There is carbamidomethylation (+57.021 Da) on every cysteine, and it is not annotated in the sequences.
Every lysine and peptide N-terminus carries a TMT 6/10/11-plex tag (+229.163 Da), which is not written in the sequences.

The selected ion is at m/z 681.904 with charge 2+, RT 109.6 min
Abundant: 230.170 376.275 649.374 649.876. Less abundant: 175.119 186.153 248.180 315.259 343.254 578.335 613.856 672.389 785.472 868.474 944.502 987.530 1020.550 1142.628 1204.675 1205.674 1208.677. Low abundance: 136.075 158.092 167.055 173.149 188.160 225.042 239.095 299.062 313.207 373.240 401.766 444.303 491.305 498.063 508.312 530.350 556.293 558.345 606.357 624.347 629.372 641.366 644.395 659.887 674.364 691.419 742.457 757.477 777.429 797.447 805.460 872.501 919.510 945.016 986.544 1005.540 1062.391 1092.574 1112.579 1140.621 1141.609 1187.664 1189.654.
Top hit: LTNNISDK (very strong)
Peak identities: 230.170 [cleaved tag]; 315.259 [a1]; 343.254 [b1]; 376.275 [y1]; 444.303 [b2]; 491.305 [y2]; 530.350 [a3]; 558.345 [b3]; 578.335 [y3]; 644.395 [a4]; 672.389 [b4]; 691.419 [y4]; 757.477 [a5]; 785.472 [b5]; 805.460 [y5]; 872.501 [b6]; 919.510 [y6]; 987.530 [b7]; 1020.550 [y7]

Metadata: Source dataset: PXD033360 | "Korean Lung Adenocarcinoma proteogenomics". Source species: Homo sapiens. The sample: material: lung tissue; clinical group: never-smoker lung adenocarcinoma without EGFR or ALK alteration; extract: tryptic peptides, high-pH reversed-phase fraction, global proteome; fraction: 4. Enzyme used for proteolysis: trypsin. Setup: Q Exactive, HCD.